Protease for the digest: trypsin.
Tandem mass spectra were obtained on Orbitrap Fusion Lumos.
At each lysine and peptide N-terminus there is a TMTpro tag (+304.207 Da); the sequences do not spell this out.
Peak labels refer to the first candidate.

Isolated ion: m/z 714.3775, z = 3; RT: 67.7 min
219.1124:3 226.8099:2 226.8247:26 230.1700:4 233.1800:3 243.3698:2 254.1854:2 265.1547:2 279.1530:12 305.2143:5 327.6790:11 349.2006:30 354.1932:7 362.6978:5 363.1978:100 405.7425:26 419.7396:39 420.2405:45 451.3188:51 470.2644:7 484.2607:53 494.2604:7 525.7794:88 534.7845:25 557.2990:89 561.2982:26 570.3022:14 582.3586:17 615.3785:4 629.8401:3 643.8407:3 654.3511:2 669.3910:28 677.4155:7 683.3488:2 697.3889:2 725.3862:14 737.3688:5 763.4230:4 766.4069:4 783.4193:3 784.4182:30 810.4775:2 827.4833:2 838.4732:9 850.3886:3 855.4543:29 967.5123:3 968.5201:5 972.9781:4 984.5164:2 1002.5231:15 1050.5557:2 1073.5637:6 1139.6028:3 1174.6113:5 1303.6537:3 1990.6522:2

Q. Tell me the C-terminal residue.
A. The residue is lysine (K).

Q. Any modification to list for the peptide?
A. Yes, the following: deamidation on N11.

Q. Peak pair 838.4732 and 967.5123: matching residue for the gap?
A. The residue mass of glutamate (E) is 129.0426, which matches the gap of 129.0391.

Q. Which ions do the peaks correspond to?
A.
451.3188 y1 +K
582.3586 y2 +M
669.3910 y3 +S
784.4182 y4 +N[Deamidated]
855.4543 y5 +A
1002.5231 y6 +F
1073.5637 y7 +A
1174.6113 y8 +T
1303.6537 y9 +E
420.2405 b1 +D
557.2990 b2 +H
279.1530 b2^2
654.3511 b3 +P
327.6790 b3^2
725.3862 b4 +A
363.1978 b4^2
838.4732 b5 +I
419.7396 b5^2
967.5123 b6 +E
484.2607 b6^2
534.7845 b7^2 +T
1139.6028 b8 +A
570.3022 b8^2
643.8407 b9^2 +F
766.4069 y4-18
984.5164 y6-18
354.1932 b4-18^2
1050.5557 b7-18
525.7794 b7-18^2
561.2982 b8-18^2
697.3889 a4
810.4775 a5
219.1124 AF internal
305.2143 tag ion

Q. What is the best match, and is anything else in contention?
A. DHPAIETAFAN[Deamidated]SMK
Estimated confidence: firm, 99%